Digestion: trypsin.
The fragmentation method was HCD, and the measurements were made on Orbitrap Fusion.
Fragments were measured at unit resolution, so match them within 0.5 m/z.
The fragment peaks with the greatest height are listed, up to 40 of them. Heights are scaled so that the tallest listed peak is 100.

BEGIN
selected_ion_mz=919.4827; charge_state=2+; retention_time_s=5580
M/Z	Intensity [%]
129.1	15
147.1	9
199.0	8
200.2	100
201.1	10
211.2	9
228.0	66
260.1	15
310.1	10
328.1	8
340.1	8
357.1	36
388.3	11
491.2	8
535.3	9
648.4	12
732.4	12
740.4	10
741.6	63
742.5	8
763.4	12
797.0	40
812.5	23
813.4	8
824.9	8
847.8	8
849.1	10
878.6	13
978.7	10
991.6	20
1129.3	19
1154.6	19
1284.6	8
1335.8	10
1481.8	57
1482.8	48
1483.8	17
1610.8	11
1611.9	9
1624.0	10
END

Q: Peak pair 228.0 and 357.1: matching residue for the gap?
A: The two peaks differ by 129.1; this matches glutamate (E), residue mass 129.0.

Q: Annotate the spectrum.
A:
- y1-H2O, 129.1
- y1, 147.1
- a2, 200.2
- b2-NH3, 211.2
- b2, 228.0
- y2, 260.1
- b3-NH3, 340.1
- b3, 357.1
- y3, 388.3
- y4, 535.3
- y5, 648.4
- y12-H2O²⁺, 732.4
- y12²⁺, 741.6
- y6, 763.4
- y13-H2O²⁺, 797.0
- y7, 878.6
- y8, 991.6
- y9, 1154.6
- y12, 1481.8
- y12 iso1, 1482.8
- y13, 1610.8
- y13 iso1, 1611.9

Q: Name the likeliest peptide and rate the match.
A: NIEPTEYIDDLFKLK
Probability: 99%
Competing matches: none close

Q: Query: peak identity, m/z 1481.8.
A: You are looking at y12 at m/z 1481.8, which corresponds to the last 12 residues (PTEYIDDLFKLK), charge 1+.

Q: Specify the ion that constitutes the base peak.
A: At m/z 200.2: a2, corresponding to the first 2 residues (NI), charge 1+, minus CO.

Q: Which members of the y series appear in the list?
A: y1, y2, y3, y4, y5, y6, y7, y8, y9, y12 and y13.

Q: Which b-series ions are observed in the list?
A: b2 and b3.